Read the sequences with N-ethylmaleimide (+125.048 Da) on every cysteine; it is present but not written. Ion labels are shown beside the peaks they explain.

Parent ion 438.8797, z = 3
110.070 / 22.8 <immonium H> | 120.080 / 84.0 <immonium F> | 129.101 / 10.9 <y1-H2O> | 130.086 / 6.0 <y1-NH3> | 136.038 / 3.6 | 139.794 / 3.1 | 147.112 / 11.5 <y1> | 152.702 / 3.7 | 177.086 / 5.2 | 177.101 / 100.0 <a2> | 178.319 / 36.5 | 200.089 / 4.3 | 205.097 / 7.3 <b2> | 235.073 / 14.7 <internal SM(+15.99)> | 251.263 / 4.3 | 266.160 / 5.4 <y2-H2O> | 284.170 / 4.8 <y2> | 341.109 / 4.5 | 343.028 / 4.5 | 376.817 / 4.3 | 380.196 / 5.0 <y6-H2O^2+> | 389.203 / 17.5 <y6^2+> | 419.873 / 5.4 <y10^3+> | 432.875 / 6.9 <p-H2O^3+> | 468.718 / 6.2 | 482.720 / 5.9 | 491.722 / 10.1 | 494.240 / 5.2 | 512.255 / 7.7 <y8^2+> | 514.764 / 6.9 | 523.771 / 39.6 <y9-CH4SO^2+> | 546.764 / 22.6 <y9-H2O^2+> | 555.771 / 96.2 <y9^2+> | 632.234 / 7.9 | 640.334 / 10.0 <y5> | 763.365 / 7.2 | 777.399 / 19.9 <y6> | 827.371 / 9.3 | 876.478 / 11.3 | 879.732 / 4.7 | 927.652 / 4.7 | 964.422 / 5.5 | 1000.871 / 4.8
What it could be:
#1 GFSM(+15.99)VHENLHK 99%
Mods: oxidation on M4; Molecular formula: C57H87N17O17S; Error: -1.1 ppm; Explained intensity: 75%; Backbone bonds with an ion: 7 of 10; Observed mass: 1313.617 Da

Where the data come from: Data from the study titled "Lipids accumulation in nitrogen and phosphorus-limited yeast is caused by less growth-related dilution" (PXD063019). Organisms in this study: Yarrowia lipolytica and Rhodotorula toruloides. Recorded for this sample: strain: IFO0880; material: cells; method: label-free data-dependent acquisition, Orbitrap Fusion Lumos. The proteins underwent trypsin digestion. The technique used to fragment the peptides was HCD.